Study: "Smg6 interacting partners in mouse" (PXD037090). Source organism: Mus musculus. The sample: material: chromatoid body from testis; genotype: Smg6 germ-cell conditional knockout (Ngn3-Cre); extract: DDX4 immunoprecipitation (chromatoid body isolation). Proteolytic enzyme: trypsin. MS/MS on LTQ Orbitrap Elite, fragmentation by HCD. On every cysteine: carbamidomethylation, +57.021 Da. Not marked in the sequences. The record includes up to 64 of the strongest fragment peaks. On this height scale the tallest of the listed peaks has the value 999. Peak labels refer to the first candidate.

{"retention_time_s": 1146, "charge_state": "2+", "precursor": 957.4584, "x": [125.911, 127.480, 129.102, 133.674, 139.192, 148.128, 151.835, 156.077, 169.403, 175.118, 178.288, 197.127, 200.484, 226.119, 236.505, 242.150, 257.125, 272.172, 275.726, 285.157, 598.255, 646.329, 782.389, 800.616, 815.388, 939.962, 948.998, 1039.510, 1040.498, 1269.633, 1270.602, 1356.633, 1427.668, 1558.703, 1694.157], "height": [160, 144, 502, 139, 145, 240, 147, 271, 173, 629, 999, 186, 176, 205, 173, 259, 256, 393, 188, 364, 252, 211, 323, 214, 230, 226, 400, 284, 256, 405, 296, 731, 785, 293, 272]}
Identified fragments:
y(1) 175.12
y(6) 782.39
y(8) 1039.51
y(10) 1269.63
y(11) 1356.63
y(12) 1427.67
y(13) 1558.70
y(14)++ 815.39
b(3) 285.16
a(2) 129.10
int. GQA 257.13
Ranking:
* VGQAMASTEEKAYEIMR (confidence 99%)
Mods: none | Elemental formula: C80H132N22O28S2 | From protein: Dolichyl-diphosphooligosaccharide--protein glycosyltransferase subunit STT3A (Stt3a, P46978) | Residues: 555-571 | Stretches of unproven order: V1-Q3, T8-E9, E10-K11, A12-M16